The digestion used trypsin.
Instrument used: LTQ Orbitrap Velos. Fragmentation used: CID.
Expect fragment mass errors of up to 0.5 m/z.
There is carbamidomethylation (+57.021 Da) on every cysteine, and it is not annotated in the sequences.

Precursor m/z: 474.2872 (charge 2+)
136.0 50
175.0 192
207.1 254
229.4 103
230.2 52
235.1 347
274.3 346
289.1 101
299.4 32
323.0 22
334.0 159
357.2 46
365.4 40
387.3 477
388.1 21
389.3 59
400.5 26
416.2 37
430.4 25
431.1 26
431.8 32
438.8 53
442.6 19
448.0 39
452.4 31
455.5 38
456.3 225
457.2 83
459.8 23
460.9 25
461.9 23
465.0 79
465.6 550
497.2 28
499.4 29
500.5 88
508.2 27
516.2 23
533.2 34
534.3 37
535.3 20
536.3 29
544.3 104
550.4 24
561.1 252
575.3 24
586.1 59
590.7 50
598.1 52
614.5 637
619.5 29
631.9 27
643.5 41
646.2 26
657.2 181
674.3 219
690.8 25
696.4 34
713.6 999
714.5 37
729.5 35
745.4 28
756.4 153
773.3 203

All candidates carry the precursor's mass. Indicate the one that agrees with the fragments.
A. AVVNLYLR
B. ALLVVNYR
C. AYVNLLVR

C fits best. How many b and y ions does each candidate match? 5 for A, 4 for B and 14 for C.

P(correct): 0.99
Peaks accounted for: 136.0 imm(Y), 175.0 y1, 207.1 a2, 235.1 b2, 274.3 y2, 334.0 b3, 387.3 y3, 431.1 b4-NH3, 465.6 parent-H2O^2+, 500.5 y4, 544.3 b5-NH3, 561.1 b5, 614.5 y5, 657.2 b6-NH3, 674.3 b6, 696.4 y6-NH3, 713.6 y6, 714.5 y6 M+1, 756.4 b7-NH3, 773.3 b7